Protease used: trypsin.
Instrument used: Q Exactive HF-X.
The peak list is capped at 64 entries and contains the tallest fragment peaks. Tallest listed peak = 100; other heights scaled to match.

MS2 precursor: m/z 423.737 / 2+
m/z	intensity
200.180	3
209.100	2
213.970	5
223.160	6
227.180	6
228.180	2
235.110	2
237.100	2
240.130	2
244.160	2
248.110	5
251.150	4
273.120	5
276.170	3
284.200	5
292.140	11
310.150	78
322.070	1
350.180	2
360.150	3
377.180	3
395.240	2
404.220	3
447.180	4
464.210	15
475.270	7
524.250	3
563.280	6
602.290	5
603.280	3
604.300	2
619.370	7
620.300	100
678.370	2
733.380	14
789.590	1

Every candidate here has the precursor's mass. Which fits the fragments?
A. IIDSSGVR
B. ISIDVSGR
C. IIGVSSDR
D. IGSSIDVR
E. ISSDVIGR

C, namely IIGVSSDR.

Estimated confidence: 99%
Matched peaks:
ion	m/z
y2-NH3	273.120
b3	284.200
y3-NH3	360.150
y3	377.180
y4-NH3	447.180
y4	464.210
y5	563.280
y6-H2O	602.290
y6-NH3	603.280
y6	620.300
y7	733.380